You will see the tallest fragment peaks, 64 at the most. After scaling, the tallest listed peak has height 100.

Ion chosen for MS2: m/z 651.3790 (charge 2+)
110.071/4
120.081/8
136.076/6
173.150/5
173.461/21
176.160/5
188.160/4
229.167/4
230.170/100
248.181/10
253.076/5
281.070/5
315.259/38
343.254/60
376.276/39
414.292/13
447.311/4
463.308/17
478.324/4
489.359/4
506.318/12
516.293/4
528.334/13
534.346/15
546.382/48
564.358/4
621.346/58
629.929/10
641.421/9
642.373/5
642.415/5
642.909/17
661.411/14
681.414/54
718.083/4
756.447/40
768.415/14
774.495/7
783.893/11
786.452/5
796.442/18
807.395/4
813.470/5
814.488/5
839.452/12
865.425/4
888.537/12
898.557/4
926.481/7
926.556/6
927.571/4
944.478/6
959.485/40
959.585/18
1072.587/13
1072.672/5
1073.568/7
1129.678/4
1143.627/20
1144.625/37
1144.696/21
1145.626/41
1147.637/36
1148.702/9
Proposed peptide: (+229.16)-IYDFASK(+229.16), probability 0.99
Calculated monoisotopic mass: 1300.7433 Da | Mass error: +0.1 ppm | Backbone bonds with an ion: 6 of 6 | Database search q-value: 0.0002 | Source protein: Cilia- and flagella-associated protein 44 (CFAP44, Q96MT7) | Location: 496-502 | Neutral mass: 1300.743 Da | Stretches of unproven order: none
Assigned peaks:
m/z 120.08: immonium F
m/z 136.08: immonium Y
m/z 230.17: intact tag
m/z 315.26: a1
m/z 343.25: b1
m/z 376.28: y1
m/z 463.31: y2
m/z 478.32: a2
m/z 506.32: b2
m/z 534.35: y3
m/z 621.35: b3
m/z 642.37: p-H2O(2+)
m/z 681.41: y4
m/z 768.42: b4
m/z 796.44: y5
m/z 839.45: b5
m/z 926.48: b6

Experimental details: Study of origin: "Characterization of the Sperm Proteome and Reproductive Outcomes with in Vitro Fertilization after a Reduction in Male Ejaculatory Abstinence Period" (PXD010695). The biological source of the sample is Homo sapiens. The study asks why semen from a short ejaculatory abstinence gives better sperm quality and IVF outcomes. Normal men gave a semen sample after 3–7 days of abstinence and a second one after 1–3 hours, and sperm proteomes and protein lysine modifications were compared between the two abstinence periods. Proteins were proteolysed with trypsin. Recorded with HCD fragmentation (instrument: Orbitrap Fusion).